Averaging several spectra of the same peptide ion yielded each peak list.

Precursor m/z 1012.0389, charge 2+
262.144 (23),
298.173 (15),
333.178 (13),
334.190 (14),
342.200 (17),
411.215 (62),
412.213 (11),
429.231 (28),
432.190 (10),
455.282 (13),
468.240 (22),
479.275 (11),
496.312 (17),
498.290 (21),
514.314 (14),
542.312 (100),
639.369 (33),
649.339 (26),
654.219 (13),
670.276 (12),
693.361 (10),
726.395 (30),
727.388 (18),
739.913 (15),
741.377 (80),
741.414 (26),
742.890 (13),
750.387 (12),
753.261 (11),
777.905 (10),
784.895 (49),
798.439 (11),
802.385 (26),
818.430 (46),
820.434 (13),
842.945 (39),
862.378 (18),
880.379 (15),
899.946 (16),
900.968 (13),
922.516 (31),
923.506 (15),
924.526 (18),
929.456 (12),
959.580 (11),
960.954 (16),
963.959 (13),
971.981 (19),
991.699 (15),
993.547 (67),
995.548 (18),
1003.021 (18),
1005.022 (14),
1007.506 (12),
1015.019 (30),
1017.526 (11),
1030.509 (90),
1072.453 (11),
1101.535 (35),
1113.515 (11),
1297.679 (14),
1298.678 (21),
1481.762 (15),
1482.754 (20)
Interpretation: ILDLSPSPVAPDPSSTIASR
Match confidence: 0.99
Modified residues: none
Monoisotopic mass: 2022.0633 Da
Share of listed intensity explained: 56%
Cleavages seen: 10 of 19
Explained peaks:
262.144,y2
298.173,internal LSP
333.178,y3
342.200,b3
429.231,y4-NH3
455.282,b4
514.314,a5
542.312,b5
639.369,b6
649.339,y13++
726.395,b7
727.388,b7 isotope
741.377,y15++
784.895,y16++
818.430,y8
922.516,b9
923.506,b9 isotope
993.547,b10
1003.021,prec-H2O++
1030.509,y10
1101.535,y11
1297.679,y13
1298.678,y13 isotope
1481.762,y15
1482.754,y15 isotope

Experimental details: The sample under study is from Zea mays. Frag. method: CID.